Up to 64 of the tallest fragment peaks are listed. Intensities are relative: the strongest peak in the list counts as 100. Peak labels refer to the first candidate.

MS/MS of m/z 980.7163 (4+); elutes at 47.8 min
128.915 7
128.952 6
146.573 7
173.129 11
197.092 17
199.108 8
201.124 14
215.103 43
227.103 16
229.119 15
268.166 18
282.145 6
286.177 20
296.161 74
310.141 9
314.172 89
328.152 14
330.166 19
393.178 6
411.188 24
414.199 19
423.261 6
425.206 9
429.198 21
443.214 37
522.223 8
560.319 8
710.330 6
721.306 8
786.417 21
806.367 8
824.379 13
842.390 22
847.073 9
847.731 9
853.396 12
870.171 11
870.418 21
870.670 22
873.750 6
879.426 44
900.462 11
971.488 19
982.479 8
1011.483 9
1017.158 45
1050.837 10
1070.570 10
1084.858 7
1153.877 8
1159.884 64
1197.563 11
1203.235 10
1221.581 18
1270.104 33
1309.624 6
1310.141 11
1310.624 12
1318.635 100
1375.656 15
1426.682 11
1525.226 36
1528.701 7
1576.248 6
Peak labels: {"423.261": "y3+ +YIK", "560.319": "y4+ +H", "786.417": "y6+ +PE", "900.462": "y7+ +N", "971.488": "y8+ +A", "1070.570": "y9+ +V", "1221.581": "y21++", "1270.104": "y22++ +P", "847.073": "y22+++", "1318.635": "y23++ +P", "879.426": "y23+++", "1375.656": "y24++ +N", "1525.226": "y27++ +PTT", "1017.158": "y27+++", "1050.837": "y28+++ +T", "1159.884": "y31+++ +PET", "215.103": "b2+ +[Acetyl]-AT", "314.172": "b3+ +V", "443.214": "b4+ +E", "1310.624": "y11-NH3+", "1309.624": "y23-H2O++", "197.092": "b2-H2O+", "296.161": "b3-H2O+", "425.206": "b4-H2O+", "853.396": "b8-H2O+", "286.177": "a3+", "173.129": "int. TV-CO", "199.108": "int. TP", "201.124": "int. TV", "227.103": "int. EP", "229.119": "int. VE", "310.141": "int. PET-H2O", "328.152": "int. PET", "330.166": "int. TVE", "414.199": "int. PTTN", "429.198": "int. PETT"}
Assignment: [Acetyl]-ATVEPETTPTTNPPPAEEEKTESNQEVANPEHYIK (confidence 0.90)
Modifications: acetylation on the N-terminus; Theoretical neutral mass: 3918.8283 Da; Intensity explained: 76%; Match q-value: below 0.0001; Organism: Mus musculus; Residues the ladder does not order: A1-T2, P5-T7, P9-T11, P15-E26, P30-E31, Y33-K35

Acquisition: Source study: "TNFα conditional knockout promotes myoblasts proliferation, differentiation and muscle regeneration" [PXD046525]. Source organism: Mus musculus. The sample: material: primary myoblasts; genotype: floxed control (Tnf flox); time: 2 days differentiation; extract: nuclear protein fraction. Digestion of the proteins employed trypsin. Instrument used: Orbitrap Exploris 480. Fragmentation used: HCD.